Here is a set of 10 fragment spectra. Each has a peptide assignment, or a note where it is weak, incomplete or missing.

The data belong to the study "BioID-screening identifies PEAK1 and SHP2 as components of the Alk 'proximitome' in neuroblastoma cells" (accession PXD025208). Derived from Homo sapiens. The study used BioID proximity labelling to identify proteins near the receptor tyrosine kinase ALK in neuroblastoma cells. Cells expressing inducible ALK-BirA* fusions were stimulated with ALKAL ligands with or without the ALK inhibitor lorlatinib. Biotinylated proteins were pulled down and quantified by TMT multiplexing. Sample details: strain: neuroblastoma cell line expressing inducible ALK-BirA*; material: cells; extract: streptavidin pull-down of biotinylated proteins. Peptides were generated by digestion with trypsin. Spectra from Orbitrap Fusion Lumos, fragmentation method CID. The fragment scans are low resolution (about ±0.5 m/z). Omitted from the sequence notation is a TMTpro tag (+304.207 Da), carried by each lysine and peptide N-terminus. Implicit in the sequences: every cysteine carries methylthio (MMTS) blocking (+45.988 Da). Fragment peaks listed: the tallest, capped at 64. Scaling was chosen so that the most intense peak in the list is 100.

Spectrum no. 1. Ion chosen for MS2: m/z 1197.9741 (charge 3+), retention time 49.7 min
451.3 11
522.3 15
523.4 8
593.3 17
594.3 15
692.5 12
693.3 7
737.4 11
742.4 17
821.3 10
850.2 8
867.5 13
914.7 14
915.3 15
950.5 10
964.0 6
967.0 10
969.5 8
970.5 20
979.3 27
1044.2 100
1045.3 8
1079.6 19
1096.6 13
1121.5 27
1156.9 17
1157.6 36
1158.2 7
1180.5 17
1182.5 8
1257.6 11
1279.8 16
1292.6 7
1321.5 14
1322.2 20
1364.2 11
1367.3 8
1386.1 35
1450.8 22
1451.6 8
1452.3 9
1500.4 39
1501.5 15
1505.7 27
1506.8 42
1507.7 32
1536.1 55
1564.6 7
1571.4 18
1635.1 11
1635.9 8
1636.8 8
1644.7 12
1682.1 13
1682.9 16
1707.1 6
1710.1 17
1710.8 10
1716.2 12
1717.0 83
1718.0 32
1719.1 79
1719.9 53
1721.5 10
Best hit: KEAAEEKEEEPEAEEEEVAAK as its M+1 isotope
Confidence: 99%
Modified residues: only the fixed ones
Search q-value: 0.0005
Organism: Homo sapiens
Matched peaks: 451.3 [y1], 522.3 [y2], 593.3 [y3], 692.5 [y4], 821.3 [y5], 950.5 [y6], 1079.6 [y7], 1279.8 [y9], 1505.7 [y11], 1292.6 [y17^2], 737.4 [b1], 850.2 [b7^2], 914.7 [b8^2], 979.3 [b9^2], 1156.9 [b12^2], 1321.5 [b15^2], 1386.1 [b16^2], 693.3 [y4 13C]

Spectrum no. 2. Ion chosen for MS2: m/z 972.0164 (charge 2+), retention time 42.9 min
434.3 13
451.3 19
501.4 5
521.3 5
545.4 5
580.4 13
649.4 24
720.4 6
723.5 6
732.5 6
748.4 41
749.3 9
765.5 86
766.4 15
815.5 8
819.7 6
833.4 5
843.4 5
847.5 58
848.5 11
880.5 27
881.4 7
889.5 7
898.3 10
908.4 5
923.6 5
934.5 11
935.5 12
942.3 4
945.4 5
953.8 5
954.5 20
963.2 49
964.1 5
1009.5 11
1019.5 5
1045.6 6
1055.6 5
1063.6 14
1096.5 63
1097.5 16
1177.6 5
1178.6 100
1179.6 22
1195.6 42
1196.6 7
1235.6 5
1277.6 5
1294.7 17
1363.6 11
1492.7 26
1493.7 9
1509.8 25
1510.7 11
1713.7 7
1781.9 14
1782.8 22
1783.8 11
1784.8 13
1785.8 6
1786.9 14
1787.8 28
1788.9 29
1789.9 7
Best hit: ESQVVSEN(deam)GQEK
Confidence: 98%
Modified residues: deamidation on N8
Error: +2.2 ppm
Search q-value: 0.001
Organism: Homo sapiens
Matched peaks: 451.3 [y1], 580.4 [y2], 765.5 [y4], 880.5 [y5], 1009.5 [y6], 1096.5 [y7], 1195.6 [y8], 1294.7 [y9], 1509.8 [y11], 434.3 [b1], 521.3 [b2], 649.4 [b3], 748.4 [b4], 847.5 [b5], 934.5 [b6], 1063.6 [b7], 1178.6 [b8], 1235.6 [b9], 1363.6 [b10], 1492.7 [b11], 1177.6 [y8-H2O], 1277.6 [y9-NH3], 1045.6 [b7-H2O], 720.4 [a4], 963.2 [precursor-H2O^2], 749.3 [b4 13C], 766.4 [y4 13C], 848.5 [b5 13C], 881.4 [y5 13C], 1097.5 [y7 13C], 1179.6 [b8 13C], 1196.6 [y8 13C], 1493.7 [b11 13C], 1510.7 [y11 13C]

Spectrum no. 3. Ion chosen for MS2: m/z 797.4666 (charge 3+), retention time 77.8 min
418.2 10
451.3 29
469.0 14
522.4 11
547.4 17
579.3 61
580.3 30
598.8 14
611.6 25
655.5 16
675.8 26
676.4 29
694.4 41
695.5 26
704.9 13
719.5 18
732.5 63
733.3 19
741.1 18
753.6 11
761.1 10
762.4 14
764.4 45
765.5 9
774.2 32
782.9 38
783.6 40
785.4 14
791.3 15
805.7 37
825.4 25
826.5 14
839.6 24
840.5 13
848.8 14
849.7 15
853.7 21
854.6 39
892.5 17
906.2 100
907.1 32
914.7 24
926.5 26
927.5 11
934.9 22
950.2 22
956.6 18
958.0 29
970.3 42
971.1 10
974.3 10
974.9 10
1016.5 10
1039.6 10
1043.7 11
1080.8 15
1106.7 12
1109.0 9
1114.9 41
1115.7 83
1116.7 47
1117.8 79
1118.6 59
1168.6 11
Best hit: LEKLEELTMDGAK as its M+1 isotope
Confidence: 99%
Modified residues: only the fixed ones
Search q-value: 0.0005
Organism: Homo sapiens
Matched peaks: 451.3 [y1], 522.4 [y2], 579.3 [y3], 694.4 [y4], 825.4 [y5], 926.5 [y6], 1039.6 [y7], 1168.6 [y8], 418.2 [b1], 547.4 [b2], 611.6 [b5^2], 732.5 [b7^2], 782.9 [b8^2], 848.8 [b9^2], 906.2 [b10^2], 934.9 [b11^2], 970.3 [b12^2], 676.4 [y4-H2O or b6^2], 791.3 [precursor-H2O^3], 580.3 [y3 13C], 826.5 [y5 13C], 927.5 [y6 13C]

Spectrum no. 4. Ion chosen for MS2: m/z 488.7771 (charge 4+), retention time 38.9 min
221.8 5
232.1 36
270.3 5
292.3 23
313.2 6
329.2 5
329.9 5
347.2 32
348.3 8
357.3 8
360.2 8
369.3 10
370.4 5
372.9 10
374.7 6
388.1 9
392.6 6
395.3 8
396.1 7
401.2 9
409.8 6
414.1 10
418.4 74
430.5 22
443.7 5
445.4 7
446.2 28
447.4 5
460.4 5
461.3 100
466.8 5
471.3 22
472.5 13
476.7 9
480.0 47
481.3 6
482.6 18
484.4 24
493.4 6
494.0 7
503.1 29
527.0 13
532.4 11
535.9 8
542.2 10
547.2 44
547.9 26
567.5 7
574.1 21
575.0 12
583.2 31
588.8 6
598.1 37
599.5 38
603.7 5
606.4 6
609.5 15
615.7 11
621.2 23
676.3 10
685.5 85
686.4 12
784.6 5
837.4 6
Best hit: KVQEFEHVN(deam)GR
Confidence: 99%
Modified residues: deamidation on N9
Error: +1.0 ppm
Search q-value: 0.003
Organism: Homo sapiens
Matched peaks: 232.1 [y2], 347.2 [y3], 446.2 [y4], 583.2 [y5], 292.3 [y5^2], 430.5 [y7^2], 369.3 [b1^2], 621.2 [b5^2], 685.5 [b6^2], 503.1 [b7^3], 329.2 [y3-H2O], 484.4 [precursor-H2O^4], 447.4 [y4 13C]

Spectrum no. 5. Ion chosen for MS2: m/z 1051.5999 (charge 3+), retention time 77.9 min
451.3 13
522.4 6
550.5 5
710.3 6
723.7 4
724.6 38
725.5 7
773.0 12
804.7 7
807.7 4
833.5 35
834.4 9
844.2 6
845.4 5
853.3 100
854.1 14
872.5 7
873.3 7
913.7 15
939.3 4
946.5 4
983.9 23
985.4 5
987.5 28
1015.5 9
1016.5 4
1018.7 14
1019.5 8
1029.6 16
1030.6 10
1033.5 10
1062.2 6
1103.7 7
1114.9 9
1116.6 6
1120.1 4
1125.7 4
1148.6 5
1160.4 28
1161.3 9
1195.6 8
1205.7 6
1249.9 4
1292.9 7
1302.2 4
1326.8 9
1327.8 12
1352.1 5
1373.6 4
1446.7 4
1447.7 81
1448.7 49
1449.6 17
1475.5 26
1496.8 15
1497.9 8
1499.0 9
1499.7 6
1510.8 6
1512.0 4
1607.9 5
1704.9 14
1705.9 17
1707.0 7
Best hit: QQSFCAKPPPSPLSPVPSVVK as its M+1 isotope
Confidence: 99%
Modified residues: only the fixed ones
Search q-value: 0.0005
Organism: Homo sapiens
Matched peaks: 451.3 [y1], 833.5 [y5], 1029.6 [y7], 1116.6 [y8], 1326.8 [y10], 1510.8 [y12], 1607.9 [y13], 804.7 [y13^2], 1704.9 [y14], 853.3 [y14^2], 1015.5 [b6], 1447.7 [b7], 724.6 [b7^2], 773.0 [b8^2], 913.7 [b11^2], 1018.7 [b13^2], 1062.2 [b14^2], 1160.4 [b16^2], 987.5 [a6], 834.4 [y5 13C], 1016.5 [b6 13C], 1030.6 [y7 13C], 1448.7 [b7 13C], 1512.0 [y12 13C], 1705.9 [y14 13C]

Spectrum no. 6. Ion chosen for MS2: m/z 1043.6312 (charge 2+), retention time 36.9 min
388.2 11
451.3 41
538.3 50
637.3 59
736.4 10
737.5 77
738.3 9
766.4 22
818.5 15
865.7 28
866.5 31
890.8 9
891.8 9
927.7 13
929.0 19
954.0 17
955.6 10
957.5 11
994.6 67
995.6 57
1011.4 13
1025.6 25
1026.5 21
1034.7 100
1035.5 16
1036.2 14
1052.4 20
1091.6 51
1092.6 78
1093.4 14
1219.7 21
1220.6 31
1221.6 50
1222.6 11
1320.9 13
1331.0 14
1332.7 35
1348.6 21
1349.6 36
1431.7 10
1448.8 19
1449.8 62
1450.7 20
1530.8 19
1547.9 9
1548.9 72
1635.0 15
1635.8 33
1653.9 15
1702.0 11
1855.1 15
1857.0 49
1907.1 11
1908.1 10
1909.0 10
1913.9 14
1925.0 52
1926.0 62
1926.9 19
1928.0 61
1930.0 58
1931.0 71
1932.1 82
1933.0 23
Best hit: KQEGPATQVSK as its M+1 isotope
Confidence: 98%
Modified residues: only the fixed ones
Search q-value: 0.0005
Organism: Homo sapiens
Matched peaks: 451.3 [y1], 538.3 [y2], 637.3 [y3], 866.5 [y5], 1091.6 [y8], 1220.6 [y9], 1348.6 [y10], 737.5 [b1], 865.7 [b2], 994.6 [b3], 1219.7 [b6], 1320.9 [b7], 1448.8 [b8], 1547.9 [b9], 1635.0 [b10], 1431.7 [b8-NH3], 1530.8 [b9-NH3]

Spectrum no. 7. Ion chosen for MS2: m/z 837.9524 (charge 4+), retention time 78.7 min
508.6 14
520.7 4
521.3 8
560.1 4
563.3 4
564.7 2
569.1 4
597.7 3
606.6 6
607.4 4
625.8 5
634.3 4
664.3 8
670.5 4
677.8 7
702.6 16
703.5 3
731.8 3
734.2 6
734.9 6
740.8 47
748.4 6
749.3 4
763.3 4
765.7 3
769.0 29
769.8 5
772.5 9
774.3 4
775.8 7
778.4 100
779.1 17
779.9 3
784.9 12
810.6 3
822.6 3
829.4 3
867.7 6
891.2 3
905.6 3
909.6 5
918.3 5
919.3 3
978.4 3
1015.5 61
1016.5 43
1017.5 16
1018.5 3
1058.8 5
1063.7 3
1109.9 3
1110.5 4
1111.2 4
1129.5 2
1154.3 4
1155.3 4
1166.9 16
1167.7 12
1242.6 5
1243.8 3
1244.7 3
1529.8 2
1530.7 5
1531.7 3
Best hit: HLDRVDSILLTHIGDDNLPGINSMLQR as its M+2 isotope
Confidence: 60%
Next best: HLDRVDSILLTHIGDDN(deam)LPGINSMLQR as its M+1 isotope, probability 20%; HLDRVDSILLTHIGDDNLPGIN(deam)SMLQR as its M+1 isotope, probability 15%
Organism: Homo sapiens
Matched peaks (first sequence): 634.3 [y5], 748.4 [y6], 1015.5 [y9], 508.6 [y9^2], 1242.6 [y11], 1529.8 [y14], 1154.3 [y21^2], 670.5 [b3], 784.9 [b11^2], 909.6 [b13^2], 664.3 [b15^3], 702.6 [b16^3], 1166.9 [b18^2], 778.4 [b18^3], 740.8 [b17^3 or y20^3], 1016.5 [y9 13C]

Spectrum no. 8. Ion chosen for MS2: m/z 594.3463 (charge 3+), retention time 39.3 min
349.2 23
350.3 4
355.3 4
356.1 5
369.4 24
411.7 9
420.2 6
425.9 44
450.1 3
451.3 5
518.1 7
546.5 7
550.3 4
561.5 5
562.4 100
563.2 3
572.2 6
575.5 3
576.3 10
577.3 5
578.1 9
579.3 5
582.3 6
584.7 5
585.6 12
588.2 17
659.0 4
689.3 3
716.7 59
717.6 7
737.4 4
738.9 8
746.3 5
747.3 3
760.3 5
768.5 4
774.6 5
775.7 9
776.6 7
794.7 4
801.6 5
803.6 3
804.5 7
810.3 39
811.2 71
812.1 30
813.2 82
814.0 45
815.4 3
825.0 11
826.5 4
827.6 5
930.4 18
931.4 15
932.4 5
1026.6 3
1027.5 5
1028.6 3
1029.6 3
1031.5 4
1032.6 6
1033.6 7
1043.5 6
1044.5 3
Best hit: KLPSGPQDSSR as its M+1 isotope
Confidence: 99%
Modified residues: only the fixed ones
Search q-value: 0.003
Organism: Homo sapiens
Matched peaks: 349.2 [y3], 689.3 [y6], 746.3 [y7], 930.4 [y9], 1043.5 [y10], 737.4 [b1], 369.4 [b1^2], 425.9 [b2^2], 659.0 [b7^2], 716.7 [b8^2], 803.6 [b10^2], 588.2 [precursor-H2O^3], 350.3 [y3 13C], 747.3 [y7 13C], 1044.5 [y10 13C]

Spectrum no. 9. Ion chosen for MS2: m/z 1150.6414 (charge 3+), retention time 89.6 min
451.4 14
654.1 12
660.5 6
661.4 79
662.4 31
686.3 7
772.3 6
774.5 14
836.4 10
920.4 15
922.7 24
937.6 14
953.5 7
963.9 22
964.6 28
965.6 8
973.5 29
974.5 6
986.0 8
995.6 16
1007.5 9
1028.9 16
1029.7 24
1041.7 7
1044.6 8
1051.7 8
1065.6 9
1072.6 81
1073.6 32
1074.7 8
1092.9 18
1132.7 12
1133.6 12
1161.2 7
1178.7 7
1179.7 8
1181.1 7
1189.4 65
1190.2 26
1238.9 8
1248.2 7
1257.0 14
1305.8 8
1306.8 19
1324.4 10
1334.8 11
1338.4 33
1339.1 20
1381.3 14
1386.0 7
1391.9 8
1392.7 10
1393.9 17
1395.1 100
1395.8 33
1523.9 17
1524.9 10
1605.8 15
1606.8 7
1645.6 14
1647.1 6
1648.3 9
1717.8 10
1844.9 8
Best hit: ISSLMHVPPSLFTEPNEISQYLPIK as its M+1 isotope
Confidence: 90%
Modified residues: only the fixed ones
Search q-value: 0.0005
Organism: Homo sapiens
Matched peaks: 451.4 [y1], 661.4 [y3], 774.5 [y4], 937.6 [y5], 1065.6 [y6], 1605.8 [y11], 1189.4 [y18^2], 1238.9 [y19^2], 953.5 [y22^3], 836.4 [b5], 973.5 [b6], 1072.6 [b7], 922.7 [b14^2], 1092.9 [b17^2], 1257.0 [b20^2], 1338.4 [b21^2], 1395.1 [b22^2], 1044.6 [a7], 662.4 [y3 13C], 974.5 [b6 13C], 1073.6 [b7 13C], 1606.8 [y11 13C]

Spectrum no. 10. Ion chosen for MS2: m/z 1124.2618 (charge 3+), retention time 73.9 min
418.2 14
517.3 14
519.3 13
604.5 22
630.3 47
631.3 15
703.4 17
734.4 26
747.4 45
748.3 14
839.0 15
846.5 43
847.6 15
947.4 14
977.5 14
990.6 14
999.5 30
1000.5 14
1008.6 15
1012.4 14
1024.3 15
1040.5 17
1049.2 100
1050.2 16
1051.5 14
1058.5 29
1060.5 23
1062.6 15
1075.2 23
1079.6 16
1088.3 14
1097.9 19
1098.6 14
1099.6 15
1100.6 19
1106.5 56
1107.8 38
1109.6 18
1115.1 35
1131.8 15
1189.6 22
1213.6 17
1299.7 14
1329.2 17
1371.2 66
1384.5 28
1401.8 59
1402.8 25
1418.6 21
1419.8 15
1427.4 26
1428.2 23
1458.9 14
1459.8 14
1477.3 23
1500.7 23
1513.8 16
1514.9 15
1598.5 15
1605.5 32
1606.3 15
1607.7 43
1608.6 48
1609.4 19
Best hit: LVSPETEASEESLQFNLEKPATGER as its M+1 isotope
Confidence: 95%
Modified residues: only the fixed ones
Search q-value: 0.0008
Organism: Homo sapiens
Matched peaks: 630.3 [y6], 1062.6 [y7], 947.4 [y14^2], 1012.4 [y15^2], 747.4 [y17^3], 1427.4 [y23^2], 418.2 [b1], 517.3 [b2], 604.5 [b3], 1060.5 [b7], 1598.5 [b24^2], 1401.8 [y10-NH3], 631.3 [y6 13C], 1402.8 [y10-NH3 13C]